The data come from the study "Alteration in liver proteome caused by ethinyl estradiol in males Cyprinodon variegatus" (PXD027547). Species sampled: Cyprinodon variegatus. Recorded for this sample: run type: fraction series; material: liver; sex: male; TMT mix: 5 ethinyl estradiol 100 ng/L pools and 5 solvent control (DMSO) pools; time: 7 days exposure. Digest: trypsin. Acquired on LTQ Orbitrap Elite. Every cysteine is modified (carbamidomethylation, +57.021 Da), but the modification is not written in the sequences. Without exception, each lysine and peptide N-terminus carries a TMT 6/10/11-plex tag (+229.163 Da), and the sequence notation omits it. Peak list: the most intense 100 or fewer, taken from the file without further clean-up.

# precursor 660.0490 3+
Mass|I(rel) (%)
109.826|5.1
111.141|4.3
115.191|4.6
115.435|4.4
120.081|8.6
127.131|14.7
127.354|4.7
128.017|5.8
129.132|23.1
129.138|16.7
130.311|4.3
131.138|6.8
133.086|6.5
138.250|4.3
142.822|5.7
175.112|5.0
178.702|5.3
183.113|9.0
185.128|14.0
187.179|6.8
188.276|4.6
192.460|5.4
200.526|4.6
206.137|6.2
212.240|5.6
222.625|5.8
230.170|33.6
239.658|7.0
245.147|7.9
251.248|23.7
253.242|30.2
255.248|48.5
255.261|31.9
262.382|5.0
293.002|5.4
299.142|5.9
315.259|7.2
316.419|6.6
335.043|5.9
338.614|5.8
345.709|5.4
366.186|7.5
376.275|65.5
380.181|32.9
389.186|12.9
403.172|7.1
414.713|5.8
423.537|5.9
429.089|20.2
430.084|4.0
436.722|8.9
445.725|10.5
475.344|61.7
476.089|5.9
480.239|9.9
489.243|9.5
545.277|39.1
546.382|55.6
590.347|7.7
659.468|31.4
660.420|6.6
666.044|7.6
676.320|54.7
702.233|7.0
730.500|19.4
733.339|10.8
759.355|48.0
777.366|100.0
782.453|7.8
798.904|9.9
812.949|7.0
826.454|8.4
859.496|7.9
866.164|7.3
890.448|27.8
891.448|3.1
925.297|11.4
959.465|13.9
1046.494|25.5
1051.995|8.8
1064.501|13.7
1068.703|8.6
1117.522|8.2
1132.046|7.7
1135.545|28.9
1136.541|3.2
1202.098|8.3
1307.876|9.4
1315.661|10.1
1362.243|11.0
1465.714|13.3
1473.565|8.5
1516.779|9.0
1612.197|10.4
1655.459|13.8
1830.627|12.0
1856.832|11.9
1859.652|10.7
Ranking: {"EGEMTLSSALALAVK": "firm, 99%"}
Modified residues: only the fixed ones
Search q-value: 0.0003
Taxon: Cyprinodon variegatus
Peaks accounted for:
mz,ion
376.275,y1
475.344,y2
546.382,y3
730.500,y5
545.277,b3
676.320,b4
777.366,b5
890.448,b6
1135.545,b9
759.355,b5-H2O
959.465,b7-H2O
1046.494,b8-H2O
185.128,int. AL
230.170,whole tag
127.131,reporter
129.132,reporter
129.138,reporter
131.138,reporter
891.448,b6 isotope
1136.541,b9 isotope